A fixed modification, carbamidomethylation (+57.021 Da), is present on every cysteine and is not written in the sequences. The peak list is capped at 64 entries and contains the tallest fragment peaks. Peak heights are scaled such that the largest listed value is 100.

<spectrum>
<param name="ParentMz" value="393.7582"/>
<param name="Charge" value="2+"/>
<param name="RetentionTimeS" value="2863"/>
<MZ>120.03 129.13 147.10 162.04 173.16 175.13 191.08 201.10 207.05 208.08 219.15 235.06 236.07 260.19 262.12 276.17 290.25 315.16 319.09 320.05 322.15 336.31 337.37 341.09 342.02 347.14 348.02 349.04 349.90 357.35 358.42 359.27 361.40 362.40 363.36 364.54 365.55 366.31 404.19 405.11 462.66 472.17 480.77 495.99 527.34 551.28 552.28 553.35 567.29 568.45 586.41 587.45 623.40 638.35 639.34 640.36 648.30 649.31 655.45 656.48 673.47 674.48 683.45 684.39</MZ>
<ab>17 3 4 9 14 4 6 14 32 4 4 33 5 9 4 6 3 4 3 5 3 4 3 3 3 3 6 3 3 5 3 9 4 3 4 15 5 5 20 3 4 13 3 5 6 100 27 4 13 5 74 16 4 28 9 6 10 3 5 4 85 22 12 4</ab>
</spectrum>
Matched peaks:
mz,ion
147.10,y1 +K
260.19,y2 +L
359.27,y3 +V
586.41,y5 +NL
673.47,y6 +S
201.10,b2 +IS
315.16,b3 +N
527.34,b5 +LV
129.13,y1-H2O
655.45,y6-H2O
623.40,b6-NH3
173.16,a2
587.45,y5 M+1
674.48,y6 M+1
Peptide: ISNLVLK
Posterior probability: 99%
Modifications: none
Elemental formula: C36H67N9O10
Calculated monoisotopic mass: 785.5011 Da
Precursor mass error: +1.0 ppm
Intensity explained: 36%
Bond coverage: 6 of 6
Taxon: Mesomycoplasma hyopneumoniae
Neutral mass: 785.502 Da

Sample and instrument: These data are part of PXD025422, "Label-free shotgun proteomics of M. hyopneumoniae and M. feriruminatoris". Species listed for the study: Mesomycoplasma hyopneumoniae 232 and Mycoplasma feriruminatoris. Whole-proteome label-free shotgun comparison of a slow-growing mycoplasma (M. hyopneumoniae) and a fast-growing one (M. feriruminatoris) to study proteome features linked to growth rate. Cells of each species were grown in their own medium, lysed with urea or SDS buffer, with two biological replicates per condition and species. Recorded for this sample: strain: 232; material: cells; medium: Hayflick medium without glucose with 0.5% sodium pyruvate; time: 48 h growth. Protease: trypsin. The peptide ions were fragmented by CID; the mass spectrometer was LTQ Orbitrap Velos. Expect fragment mass errors of up to 0.5 m/z.